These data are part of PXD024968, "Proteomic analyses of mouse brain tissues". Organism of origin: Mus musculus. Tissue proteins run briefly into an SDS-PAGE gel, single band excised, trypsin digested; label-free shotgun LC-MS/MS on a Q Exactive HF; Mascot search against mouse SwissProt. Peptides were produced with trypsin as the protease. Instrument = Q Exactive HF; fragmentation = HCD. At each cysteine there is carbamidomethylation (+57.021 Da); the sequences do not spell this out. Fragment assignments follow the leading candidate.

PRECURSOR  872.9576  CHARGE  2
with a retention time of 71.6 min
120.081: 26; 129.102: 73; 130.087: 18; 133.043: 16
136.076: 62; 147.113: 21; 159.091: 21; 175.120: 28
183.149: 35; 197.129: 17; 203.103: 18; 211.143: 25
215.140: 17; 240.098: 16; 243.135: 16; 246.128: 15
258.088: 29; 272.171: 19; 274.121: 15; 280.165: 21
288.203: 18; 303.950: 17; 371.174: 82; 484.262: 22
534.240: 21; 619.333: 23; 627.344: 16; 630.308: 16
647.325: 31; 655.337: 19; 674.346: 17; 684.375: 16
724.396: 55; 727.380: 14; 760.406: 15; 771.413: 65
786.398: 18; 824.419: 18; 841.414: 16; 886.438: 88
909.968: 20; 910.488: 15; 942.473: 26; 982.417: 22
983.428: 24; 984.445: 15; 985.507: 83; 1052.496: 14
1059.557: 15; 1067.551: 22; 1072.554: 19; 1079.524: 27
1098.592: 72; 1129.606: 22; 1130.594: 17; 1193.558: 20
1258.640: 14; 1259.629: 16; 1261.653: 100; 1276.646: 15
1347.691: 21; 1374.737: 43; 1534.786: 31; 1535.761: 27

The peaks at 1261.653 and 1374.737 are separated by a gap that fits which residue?
Between the peaks lies a gap of 113.084, matching leucine or isoleucine (L/I), for which the residue mass is 113.084.

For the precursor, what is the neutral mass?
1743.901 Da; that is (m/z − 1.00728) times 2.

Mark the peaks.
133.043 → immonium C(cam)
136.076 → immonium Y
175.120 → y1
183.149 → a2
211.143 → b2
246.128 → int. CI-CO
272.171 → y2
274.121 → int. CI
371.174 → b3
484.262 → b4
534.240 → int. PCIY
647.325 → b5
684.375 → y7
760.406 → b6
771.413 → y8
886.438 → y9
985.507 → y10
1098.592 → y11
1261.653 → y12
1374.737 → y13
1534.786 → y14

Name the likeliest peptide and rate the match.
LPCIYLVDSGGANLPR
Estimated confidence: very high, 99%
Other contenders: none found